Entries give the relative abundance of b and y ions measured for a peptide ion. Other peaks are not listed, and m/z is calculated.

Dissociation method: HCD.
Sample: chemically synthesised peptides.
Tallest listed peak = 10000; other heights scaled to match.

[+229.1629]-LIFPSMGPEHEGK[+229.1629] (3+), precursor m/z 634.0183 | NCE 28
1201.649,1600 b9
982.516,700 y7
975.553,2800 b7
925.494,900 y6
918.532,1801 b6
828.441,900 y5
787.492,2300 b5
779.400,600 y12^2
734.379,3000 b11^2
722.858,800 y11^2
699.399,3899 y4
669.858,2900 b10^2
649.324,2200 y10^2
603.407,4700 b3
562.340,8701 y3
557.282,1200 y8^2
491.761,4500 y7^2
463.251,4700 y6^2
456.338,2400 b2
433.297,10000 y2
414.724,200 y5^2
376.276,1000 y1
350.203,8101 y4^2
343.254,2200 b1

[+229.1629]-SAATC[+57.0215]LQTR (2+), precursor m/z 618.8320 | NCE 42
1062.545,1500 b8
961.497,1400 b7
920.462,1400 y8
833.439,2300 b6
778.388,1200 y6
720.355,6001 b5
677.340,1300 y5
560.324,3701 b4
517.309,1000 y4
459.276,3899 b3
388.239,2800 b2
317.202,3000 b1
276.167,700 y2
175.119,10000 y1

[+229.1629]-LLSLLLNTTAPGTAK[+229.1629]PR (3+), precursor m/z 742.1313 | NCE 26
1269.798,600 b10
1127.673,1000 y9
1097.713,400 b8
1026.626,1500 y8
996.665,900 b7
977.111,900 b15^2
955.589,10000 y7
885.028,800 y15^2
882.623,2500 b6
858.536,500 y6
784.970,1000 y13^2
769.539,4900 b5
728.428,2700 y12^2
671.886,1899 y11^2
656.454,1899 b4
614.864,1500 y10^2
564.340,1600 y9^2
543.370,500 b3
513.817,3201 y8^2
478.298,9902 y7^2
456.338,1400 b2
343.254,1700 b1
315.218,300 y3^2
272.172,900 y2

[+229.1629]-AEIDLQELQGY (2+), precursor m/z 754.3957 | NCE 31
1141.630,2700 b8
1028.546,10000 b7
899.504,4600 b6
771.445,5098 b5
658.361,7900 b4
543.334,1000 b3
480.245,200 y4
430.250,600 b2
367.161,600 y3
301.207,200 b1
239.103,200 y2
182.081,1000 y1

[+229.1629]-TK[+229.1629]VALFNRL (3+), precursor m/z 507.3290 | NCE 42
971.665,200 b5
858.581,300 b4
832.504,700 y7
787.544,200 b3
733.436,1100 y6
662.398,700 y5
616.892,2200 b7^2
595.385,800 y8^2
559.871,1899 b6^2
549.314,1400 y4
486.336,6802 b5^2
429.794,10000 b4^2
402.246,500 y3
394.276,3101 b3^2
344.742,2100 b2^2
331.218,1000 b1
288.203,500 y2
132.102,400 y1

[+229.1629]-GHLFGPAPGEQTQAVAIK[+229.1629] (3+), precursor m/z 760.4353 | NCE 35
1192.631,1100 b10
1063.589,900 b9
959.609,1200 y7
909.514,10000 b7
858.561,1801 y6
838.477,900 b6
810.920,700 b14^2
741.424,5698 b5
730.502,4199 y5
684.403,5000 b4
660.849,700 b11^2
659.465,5098 y4
596.819,1300 b10^2
560.397,9502 y3
537.335,5298 b3
532.298,1100 b9^2
489.360,5898 y2
455.261,2100 b7^2
424.251,5000 b2
419.742,1000 b6^2
376.276,8799 y1
371.216,2800 b5^2
342.705,400 b4^2
287.192,700 b1
269.171,400 b3^2

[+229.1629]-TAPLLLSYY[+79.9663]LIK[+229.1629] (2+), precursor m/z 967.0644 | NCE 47
1095.569,200 y6
1008.537,100 y5
925.592,400 b7
845.474,200 y4
838.560,600 b6
725.476,2200 b5
612.392,3799 b4
602.444,800 y3
499.308,1200 b3
489.360,1600 y2
402.255,7700 b2
376.276,5601 y1
331.218,10000 b1

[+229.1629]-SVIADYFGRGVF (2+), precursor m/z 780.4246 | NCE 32
1243.647,1300 y11
1144.579,2000 y10
1082.572,500 b8
1031.495,2000 y9
1025.551,900 b7
960.457,900 y8
878.482,2000 b6
845.430,8101 y7
715.419,10000 b5
697.885,3201 b11^2
682.367,600 y6
648.351,1200 b10^2
619.840,3999 b9^2
600.392,1400 b4
535.299,600 y5
529.355,3000 b3
478.277,200 y4
416.271,3799 b2
317.202,3000 b1
265.155,200 y2
166.086,500 y1

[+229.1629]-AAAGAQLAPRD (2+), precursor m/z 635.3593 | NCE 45
969.511,1600 y10
898.474,1100 y9
883.520,800 b8
827.437,1000 y8
812.483,1700 b7
699.399,10000 b6
571.340,7700 b5
500.303,7598 b4
458.236,1700 y4
443.282,2500 b3
387.199,2400 y3
372.244,4199 b2
301.207,5801 b1
290.146,400 y2

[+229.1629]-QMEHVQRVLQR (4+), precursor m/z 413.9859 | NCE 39
755.371,400 b4
648.354,800 y10^2
618.312,4199 b3
582.833,1100 y9^2
569.803,200 b7^2
518.312,4600 y8^2
515.330,1600 y4
493.608,100 b10^3
491.753,300 b6^2
489.269,4399 b2
449.783,8599 y7^2
427.723,200 b5^2
416.262,1899 y3
413.227,200 b8^3
400.248,3701 y6^2
380.204,500 b7^3
378.189,2000 b4^2
358.229,10000 b1
345.877,1400 y8^3
336.219,400 y5^2
303.178,1200 y2
175.119,3999 y1

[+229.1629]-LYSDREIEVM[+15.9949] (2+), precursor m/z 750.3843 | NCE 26
1334.715,800 b9
1235.647,1300 b8
1157.514,3000 y9
1106.604,600 b7
994.451,800 y8
792.392,2900 y6
708.377,4399 b4
667.861,10000 b9^2
618.327,8101 b8^2
593.350,300 b3
553.806,700 b7^2
506.318,900 b2
497.264,800 b6^2
432.742,300 b5^2
343.254,2200 b1
265.122,1100 y2
166.053,2500 y1

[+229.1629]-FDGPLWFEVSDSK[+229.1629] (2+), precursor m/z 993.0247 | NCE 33
1609.774,200 b12
1608.811,200 y12
1522.742,800 b11
1493.784,1400 y11
1436.762,300 y10
1407.715,100 b10
1339.710,100 y9
1320.683,400 b9
1226.625,800 y8
1221.614,800 b8
1092.572,600 b7
1040.546,1801 y7
945.503,1400 b6
893.478,1100 y6
764.435,1300 y5
759.424,1801 b5
665.367,1899 y4
646.340,400 b4
578.335,800 y3
549.287,1500 b3
492.266,10000 b2
463.308,8101 y2
377.239,1801 b1
376.276,1200 y1